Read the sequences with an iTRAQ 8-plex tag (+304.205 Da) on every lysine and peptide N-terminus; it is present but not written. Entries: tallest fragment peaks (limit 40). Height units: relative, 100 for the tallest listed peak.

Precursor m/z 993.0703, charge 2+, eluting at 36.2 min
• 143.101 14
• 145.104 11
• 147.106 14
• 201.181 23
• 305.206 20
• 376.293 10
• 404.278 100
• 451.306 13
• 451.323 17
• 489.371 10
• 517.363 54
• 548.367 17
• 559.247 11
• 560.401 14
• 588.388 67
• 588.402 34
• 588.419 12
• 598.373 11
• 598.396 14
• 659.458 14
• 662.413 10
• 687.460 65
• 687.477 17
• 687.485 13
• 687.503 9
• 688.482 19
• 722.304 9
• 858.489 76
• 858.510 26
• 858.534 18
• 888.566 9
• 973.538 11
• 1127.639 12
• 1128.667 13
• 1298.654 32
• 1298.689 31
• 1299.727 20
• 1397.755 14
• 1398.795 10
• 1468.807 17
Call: VLAVPVEDPYFK (prob. 90%)
PTMs: only the fixed ones | Molecular formula: C81[13C]14H149N19[15N]2O24 | From protein: Inorganic pyrophosphatase (ppa, A0A097QSX1) | Location: 106-117 | Species: Thermococcus eurythermalis | Order taken from the database: P5-E7, P9-Y10
Peaks accounted for:
b1	404.28
b2	517.36
b3	588.40
y8	1298.69
y4	858.51
y10	1468.81
y1	451.32
b4	687.48
y2	598.40
a3	560.40
y9	1397.76
y5	973.54
a1	376.29
a2	489.37

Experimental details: Source organism: Thermococcus eurythermalis. Sample details: strain: A501; material: cells; medium: Thermococcales rich medium; genome: CP008887-CP008888. Digestion protease: trypsin. MS instrument: TripleTOF 5600.